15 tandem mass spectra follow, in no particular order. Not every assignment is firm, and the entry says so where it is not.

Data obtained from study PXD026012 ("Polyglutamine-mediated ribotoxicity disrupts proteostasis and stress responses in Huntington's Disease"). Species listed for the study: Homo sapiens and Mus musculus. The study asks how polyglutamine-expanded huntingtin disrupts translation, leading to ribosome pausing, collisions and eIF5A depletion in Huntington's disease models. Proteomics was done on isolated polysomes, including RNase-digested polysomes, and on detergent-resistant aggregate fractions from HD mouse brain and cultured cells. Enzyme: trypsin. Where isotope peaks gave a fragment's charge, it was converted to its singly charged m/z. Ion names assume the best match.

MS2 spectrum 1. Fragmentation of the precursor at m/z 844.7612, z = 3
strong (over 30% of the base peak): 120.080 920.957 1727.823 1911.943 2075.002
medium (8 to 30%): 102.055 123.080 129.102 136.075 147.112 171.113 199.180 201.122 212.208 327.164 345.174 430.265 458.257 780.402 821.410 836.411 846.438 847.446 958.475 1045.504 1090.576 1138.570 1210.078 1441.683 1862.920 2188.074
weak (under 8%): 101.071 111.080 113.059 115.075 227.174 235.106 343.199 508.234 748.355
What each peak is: -
Best hit: not identified
Neutral mass: 2531.262 Da

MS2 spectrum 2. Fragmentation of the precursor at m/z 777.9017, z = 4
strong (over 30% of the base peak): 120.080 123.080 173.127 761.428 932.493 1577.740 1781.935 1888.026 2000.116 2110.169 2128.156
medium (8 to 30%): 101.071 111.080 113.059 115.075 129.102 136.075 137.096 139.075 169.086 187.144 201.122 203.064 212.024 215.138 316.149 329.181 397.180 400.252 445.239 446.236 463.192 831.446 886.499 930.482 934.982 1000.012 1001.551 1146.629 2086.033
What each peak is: y3^2+ (187.14); y8 (831.45); y9 (932.49); y11 (1146.63); y18^2+ (930.48); b15 (1577.74); y1-18 (129.10); internal-DVT (316.15); internal-ITN (329.18); imm(F) (120.08)
Best hit: SSFGPVGLDKM[Oxidation]LVDDIGDVTITNDGATILK isolated at M+1 (60%)
Neutral mass: 3107.578 Da (M+1 peak)

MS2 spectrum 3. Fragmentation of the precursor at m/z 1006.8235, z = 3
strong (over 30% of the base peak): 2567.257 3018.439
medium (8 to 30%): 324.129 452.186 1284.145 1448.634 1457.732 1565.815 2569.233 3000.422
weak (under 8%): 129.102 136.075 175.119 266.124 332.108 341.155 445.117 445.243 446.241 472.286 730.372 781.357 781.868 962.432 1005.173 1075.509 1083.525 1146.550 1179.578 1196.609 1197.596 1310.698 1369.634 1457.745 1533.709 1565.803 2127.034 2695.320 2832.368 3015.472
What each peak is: y1 (175.12); y4 (472.29); y8 (962.43); y9 (1075.51); y10 (1146.55); y13 (1457.75); y23 (2567.26); y23^2+ (1284.15); y24 (2695.32); y25 (2832.37); b3 (324.13); b4 (452.19); b13 (1448.63); b14^2+ (781.36); parent (3018.44); internal-HQ (266.12); imm(Y) (136.08)
Best hit: ADHQPLTEASYVNLPTIALC[Carbamidomethyl]NTDSPLR + a sodium ion in place of a proton (+21.982 Da) (site open) (40%)
Neutral mass: 3017.449 Da

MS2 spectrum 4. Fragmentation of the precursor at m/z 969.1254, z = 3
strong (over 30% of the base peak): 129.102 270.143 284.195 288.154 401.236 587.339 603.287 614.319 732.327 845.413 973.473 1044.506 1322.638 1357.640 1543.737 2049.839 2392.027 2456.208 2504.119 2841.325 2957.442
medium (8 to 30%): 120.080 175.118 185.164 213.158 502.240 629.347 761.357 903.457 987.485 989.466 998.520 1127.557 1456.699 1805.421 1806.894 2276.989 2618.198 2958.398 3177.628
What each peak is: -
Best hit: unassigned
Neutral mass: 2904.354 Da

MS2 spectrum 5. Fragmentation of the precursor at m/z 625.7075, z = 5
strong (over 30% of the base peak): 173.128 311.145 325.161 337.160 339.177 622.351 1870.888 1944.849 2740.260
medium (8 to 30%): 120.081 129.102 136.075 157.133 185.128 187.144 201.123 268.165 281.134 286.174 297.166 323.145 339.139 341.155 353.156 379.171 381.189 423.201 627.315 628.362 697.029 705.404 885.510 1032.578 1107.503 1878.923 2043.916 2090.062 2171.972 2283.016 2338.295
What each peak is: -
Best hit: unassigned
Neutral mass: 3123.501 Da

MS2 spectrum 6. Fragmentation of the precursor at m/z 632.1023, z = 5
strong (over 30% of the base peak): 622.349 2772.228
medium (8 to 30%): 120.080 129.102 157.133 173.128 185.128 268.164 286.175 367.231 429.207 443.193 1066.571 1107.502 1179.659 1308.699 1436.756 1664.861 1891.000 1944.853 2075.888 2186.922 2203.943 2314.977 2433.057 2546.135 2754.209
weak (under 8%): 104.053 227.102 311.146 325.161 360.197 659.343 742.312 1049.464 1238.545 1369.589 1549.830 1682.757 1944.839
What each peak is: -
Best hit: unassigned
Neutral mass: 3155.475 Da

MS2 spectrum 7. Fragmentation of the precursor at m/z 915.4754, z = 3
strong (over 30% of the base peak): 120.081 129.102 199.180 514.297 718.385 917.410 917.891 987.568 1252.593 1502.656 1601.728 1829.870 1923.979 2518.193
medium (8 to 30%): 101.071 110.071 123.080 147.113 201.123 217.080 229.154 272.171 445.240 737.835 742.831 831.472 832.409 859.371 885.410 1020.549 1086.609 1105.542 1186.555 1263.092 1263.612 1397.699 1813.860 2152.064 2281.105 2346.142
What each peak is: y1 (147.11); y5 (514.30); y7 (718.39); y8 (831.47); y10 (987.57); y1-18 (129.10); a2 (199.18); imm(Q) (101.07); imm(F) (120.08)
Best hit: LLGDFQQSC[Carbamidomethyl]GK[Crotonyl]DIQVGVIGFPNVGK (25%)
Neutral mass: 2743.404 Da

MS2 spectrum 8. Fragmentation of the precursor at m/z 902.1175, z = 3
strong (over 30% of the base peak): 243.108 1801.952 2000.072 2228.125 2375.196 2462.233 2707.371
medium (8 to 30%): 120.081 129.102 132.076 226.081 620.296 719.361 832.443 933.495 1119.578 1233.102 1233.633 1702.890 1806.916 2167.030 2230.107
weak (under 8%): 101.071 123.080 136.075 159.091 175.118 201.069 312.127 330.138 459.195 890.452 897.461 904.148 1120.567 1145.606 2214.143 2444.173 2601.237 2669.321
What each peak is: -
Best hit: none found
Neutral mass: 2703.331 Da

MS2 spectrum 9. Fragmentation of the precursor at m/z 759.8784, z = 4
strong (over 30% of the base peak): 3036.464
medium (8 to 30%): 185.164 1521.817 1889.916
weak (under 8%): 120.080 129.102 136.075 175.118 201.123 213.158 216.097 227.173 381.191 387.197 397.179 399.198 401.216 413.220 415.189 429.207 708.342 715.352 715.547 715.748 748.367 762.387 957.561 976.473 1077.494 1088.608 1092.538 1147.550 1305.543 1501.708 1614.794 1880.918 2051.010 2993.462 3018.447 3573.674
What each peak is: y1 (175.12); y6 (708.34); y17 (1889.92); b9 (1147.55); b12 (1501.71); b13 (1614.79); parent (3036.46); imm(F) (120.08); imm(Y) (136.08)
Best hit: [Carbamyl]-TGTYRQLFHPEQLITGKEDAANNYAR (30%)
Neutral mass: 3035.484 Da

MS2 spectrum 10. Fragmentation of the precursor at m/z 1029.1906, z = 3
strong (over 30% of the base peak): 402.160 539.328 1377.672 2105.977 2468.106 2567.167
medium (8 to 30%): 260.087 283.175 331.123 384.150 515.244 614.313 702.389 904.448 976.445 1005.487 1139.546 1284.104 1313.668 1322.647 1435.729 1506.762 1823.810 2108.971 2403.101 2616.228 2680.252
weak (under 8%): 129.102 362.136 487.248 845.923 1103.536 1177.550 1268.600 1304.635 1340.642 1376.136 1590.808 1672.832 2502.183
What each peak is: -
Best hit: no reliable match
Neutral mass: 3084.550 Da

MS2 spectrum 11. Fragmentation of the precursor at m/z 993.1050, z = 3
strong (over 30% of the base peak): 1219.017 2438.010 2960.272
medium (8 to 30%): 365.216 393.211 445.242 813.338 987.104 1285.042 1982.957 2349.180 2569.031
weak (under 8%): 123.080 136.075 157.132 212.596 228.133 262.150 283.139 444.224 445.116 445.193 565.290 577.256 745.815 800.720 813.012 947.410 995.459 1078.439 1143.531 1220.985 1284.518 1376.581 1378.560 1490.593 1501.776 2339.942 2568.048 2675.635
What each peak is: -
Best hit: no peptide assigned
Neutral mass: 2976.293 Da

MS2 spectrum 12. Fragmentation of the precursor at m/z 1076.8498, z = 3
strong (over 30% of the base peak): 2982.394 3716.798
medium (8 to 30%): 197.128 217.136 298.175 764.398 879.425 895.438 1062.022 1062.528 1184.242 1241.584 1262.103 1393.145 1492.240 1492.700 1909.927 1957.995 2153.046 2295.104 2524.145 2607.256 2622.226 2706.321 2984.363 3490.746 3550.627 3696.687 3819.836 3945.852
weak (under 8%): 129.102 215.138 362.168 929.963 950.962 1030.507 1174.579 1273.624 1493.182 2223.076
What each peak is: y7 (764.40); y8 (879.43); y24 (2622.23); y25^2+ (1393.15); a2 (217.14)
Best hit: MLPTYVC[Carbamidomethyl]ATPDGTEK[Crotonyl]GDFLALDLGGTNFR isolated at M+1 (40%)
Neutral mass: 3227.528 Da (M+1 peak)

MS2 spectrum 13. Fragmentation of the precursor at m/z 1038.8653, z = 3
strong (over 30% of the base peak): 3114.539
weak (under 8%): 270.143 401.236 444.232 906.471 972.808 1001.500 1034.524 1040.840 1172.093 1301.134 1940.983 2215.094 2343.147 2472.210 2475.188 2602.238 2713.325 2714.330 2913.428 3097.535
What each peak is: y16^2+ (906.47); y18^2+ (1034.52); y19 (2215.09); y20 (2343.15); y20^2+ (1172.09); y21 (2472.21); y22^2+ (1301.13); y23 (2714.33); b4 (401.24); b3-18 (270.14)
Best hit: ISSLLEEQFQQGK[Crotonyl]LLAC[Carbamidomethyl]IASRPGQC[Carbamidomethyl]GR (30%)
Neutral mass: 3113.574 Da

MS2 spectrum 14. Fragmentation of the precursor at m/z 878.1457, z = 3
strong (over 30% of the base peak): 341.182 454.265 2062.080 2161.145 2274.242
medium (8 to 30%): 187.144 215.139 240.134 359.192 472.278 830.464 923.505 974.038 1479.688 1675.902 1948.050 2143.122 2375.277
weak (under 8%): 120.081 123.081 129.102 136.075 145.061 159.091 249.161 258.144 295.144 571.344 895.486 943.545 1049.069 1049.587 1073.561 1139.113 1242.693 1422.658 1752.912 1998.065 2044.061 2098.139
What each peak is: y8 (830.46); y9 (943.55); y12 (1242.69); y16 (1675.90); y18^2+ (923.51); y19^2+ (974.04); y20 (2062.08); y21 (2161.15); y22 (2274.24); y23 (2375.28); b1 (145.06); b2 (258.14); b3 (359.19); b4 (472.28); b5 (571.34); y1-18 (129.10); y20-18 (2044.06); y21-18 (2143.12); b2-18 (240.13); b3-18 (341.18); b4-18 (454.27); internal-LT-28 (187.14); internal-LT (215.14)
Best hit: [Carbamyl]-TLTLVDTGIGM[Oxidation]TKADLINNLGTIAK (25%); else [Carbamyl]-TLTIVDTGIGM[Oxidation]TKADLINNLGTIAK (15%)
Neutral mass: 2631.415 Da

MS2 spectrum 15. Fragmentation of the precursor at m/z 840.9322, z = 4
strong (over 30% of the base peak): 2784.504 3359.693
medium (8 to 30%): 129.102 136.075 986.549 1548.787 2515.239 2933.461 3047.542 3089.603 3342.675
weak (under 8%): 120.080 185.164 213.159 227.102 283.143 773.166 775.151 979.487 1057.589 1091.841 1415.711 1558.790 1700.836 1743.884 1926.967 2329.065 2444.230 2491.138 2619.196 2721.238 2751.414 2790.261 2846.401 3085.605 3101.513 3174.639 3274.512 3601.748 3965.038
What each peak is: -
Best hit: unidentified
Neutral mass: 3359.700 Da